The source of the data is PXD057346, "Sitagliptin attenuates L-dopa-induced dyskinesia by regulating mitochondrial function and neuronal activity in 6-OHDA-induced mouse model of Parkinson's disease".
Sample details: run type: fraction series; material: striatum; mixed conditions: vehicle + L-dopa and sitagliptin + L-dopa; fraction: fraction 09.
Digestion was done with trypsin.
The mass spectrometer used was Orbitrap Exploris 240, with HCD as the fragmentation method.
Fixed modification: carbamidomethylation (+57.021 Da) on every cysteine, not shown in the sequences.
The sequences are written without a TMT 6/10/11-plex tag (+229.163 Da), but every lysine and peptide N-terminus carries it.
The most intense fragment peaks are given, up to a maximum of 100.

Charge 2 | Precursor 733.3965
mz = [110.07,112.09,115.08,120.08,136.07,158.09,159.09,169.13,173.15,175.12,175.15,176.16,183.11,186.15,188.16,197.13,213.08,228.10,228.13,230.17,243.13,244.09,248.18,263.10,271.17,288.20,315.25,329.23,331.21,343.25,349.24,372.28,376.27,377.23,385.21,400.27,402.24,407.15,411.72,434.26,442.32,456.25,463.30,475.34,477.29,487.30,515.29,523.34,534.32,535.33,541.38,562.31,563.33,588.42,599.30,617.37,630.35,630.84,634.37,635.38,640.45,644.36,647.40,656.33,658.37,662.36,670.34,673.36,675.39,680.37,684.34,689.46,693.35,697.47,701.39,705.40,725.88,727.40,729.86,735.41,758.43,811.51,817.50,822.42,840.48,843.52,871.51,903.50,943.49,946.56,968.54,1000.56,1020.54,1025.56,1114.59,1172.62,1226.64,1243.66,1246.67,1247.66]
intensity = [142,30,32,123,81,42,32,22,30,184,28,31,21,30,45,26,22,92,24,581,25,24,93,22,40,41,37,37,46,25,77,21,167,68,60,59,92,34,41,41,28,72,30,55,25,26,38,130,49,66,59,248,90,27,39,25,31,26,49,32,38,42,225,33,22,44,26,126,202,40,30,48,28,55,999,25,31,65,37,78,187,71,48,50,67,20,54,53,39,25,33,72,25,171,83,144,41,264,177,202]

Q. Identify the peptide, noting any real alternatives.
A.
1. FGQIM[Oxidation]IENLR (confident, 99%)

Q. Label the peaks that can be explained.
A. 112.09 -> imm(R-NH3), 120.08 -> imm(F), 158.09 -> y1-NH3, 175.12 -> y1, 230.17 -> cleaved tag, 271.17 -> y2-NH3, 288.20 -> y2, 349.24 -> a1, 377.23 -> b1, 385.21 -> y3-NH3, 402.24 -> y3, 434.26 -> b2, 534.32 -> a3, 562.31 -> b3, 644.36 -> y5, 647.40 -> a4, 675.39 -> b4, 701.39 -> parent-CH4SO²⁺, 727.40 -> y6-CH4SO, 758.43 -> b5-CH4SO, 822.42 -> b5, 840.48 -> y7-CH4SO, 871.51 -> b6-CH4SO, 968.54 -> y8-CH4SO, 1000.56 -> b7-CH4SO, 1025.56 -> y9-CH4SO, 1114.59 -> b8-CH4SO

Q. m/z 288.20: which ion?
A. m/z 288.20 represents y2, namely the last 2 residues (LR), charge 1+.

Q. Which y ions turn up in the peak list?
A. y1, y2, y3 and y5.

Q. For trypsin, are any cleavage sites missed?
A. The peptide contains none.

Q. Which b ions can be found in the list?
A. b1, b2, b3, b4 and b5.